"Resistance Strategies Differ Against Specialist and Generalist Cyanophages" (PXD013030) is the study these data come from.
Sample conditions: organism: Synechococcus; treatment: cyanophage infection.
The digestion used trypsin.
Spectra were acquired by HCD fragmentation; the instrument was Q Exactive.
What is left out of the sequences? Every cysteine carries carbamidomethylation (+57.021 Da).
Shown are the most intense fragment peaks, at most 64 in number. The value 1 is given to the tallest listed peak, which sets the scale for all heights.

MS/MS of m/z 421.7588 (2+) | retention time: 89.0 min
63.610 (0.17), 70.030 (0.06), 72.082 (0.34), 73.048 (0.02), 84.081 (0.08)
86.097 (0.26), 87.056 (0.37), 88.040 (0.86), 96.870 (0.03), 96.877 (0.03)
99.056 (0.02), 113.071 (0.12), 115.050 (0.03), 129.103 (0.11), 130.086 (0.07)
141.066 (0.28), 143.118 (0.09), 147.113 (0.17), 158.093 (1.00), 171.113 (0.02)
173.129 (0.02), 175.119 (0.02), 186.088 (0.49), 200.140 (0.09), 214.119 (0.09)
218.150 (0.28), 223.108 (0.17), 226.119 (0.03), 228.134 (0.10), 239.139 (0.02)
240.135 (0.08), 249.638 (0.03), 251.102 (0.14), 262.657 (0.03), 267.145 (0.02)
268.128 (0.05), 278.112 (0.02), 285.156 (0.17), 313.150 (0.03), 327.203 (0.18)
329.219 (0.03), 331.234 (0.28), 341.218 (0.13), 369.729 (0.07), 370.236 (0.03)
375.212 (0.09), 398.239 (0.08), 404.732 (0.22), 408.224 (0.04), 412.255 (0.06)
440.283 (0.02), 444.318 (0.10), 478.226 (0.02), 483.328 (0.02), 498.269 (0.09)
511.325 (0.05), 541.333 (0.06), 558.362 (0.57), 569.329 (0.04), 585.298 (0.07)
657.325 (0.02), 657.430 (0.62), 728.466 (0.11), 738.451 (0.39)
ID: NAVNILAK
Reliability: 99%
Formula: C37H67N11O11 | Matched intensity: 64% | Backbone bonds with an ion: 7 of 7 | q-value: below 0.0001 | Precursor neutral mass: 841.503 Da
Interpreted peaks:
72.08 imm(V)
84.08 imm(K-NH3)
86.10 imm(L/I)
87.06 a1
129.10 y1-H2O
130.09 y1-NH3
143.12 internal-AV-CO
147.11 y1
158.09 a2
171.11 internal-AV
186.09 b2
200.14 y2-H2O
214.12 internal-VN
218.15 y2
228.13 internal-NI
267.15 b3-H2O
268.13 b3-NH3
285.16 b3
327.20 internal-VNI
329.22 y6++
331.23 y3
341.22 internal-NIL
398.24 internal-AVNI
412.26 internal-NILA
444.32 y4
541.33 y5-NH3
558.36 y5
657.43 y6
728.47 y7